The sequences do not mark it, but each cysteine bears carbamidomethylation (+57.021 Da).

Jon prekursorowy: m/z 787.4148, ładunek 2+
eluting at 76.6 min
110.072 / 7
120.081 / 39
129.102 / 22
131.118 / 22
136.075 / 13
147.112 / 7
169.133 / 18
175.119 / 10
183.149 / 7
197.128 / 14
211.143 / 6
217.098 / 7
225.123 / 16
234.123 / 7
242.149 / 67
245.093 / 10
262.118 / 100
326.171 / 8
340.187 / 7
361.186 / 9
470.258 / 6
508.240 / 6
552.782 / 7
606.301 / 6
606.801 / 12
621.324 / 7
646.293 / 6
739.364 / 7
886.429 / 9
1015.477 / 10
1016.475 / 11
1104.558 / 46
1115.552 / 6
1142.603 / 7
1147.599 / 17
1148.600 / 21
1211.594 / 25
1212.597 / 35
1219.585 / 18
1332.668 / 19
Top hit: LQIDPSGEIIEMTK (0.90)
Modifications: none
Formula: C68H116N16O24S
Theoretical neutral mass: 1572.8069 Da
Bond coverage: 6 of 13
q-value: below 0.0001
From protein: Uncharacterized protein (100118825, A0A7M7G2V3)
Location: 253-266
Species: Nasonia vitripennis
Neutral mass: 1572.815 Da
Order not shown by the fragments: L1-Q2, P5-I9, E11-T13
Ions assigned:
242.149 → b(2)
1104.558 → y(10)
129.102 → y(1)-H2O
1332.668 → y(12)
1219.585 → y(11)
225.123 → b(2)-NH3
361.186 → y(3)-H2O
326.171 → int(IDP)
621.324 → y(5)
147.112 → y(1)
552.782 → y(10) 2+
508.240 → y(4)
470.258 → b(4)
Looks chimeric with: FNVPVEFGLM(ox)SSTK, 2+, precursor 786.39. Ions: b(2) 262.118, y(7) 739.364, y(8) 886.429, y(9) 1015.477, y(11) 1211.594

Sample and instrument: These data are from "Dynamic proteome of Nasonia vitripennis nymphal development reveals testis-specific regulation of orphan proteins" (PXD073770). The sample under study is from Nasonia vitripennis. Protease for the digest: trypsin. Measured on Q Exactive HF.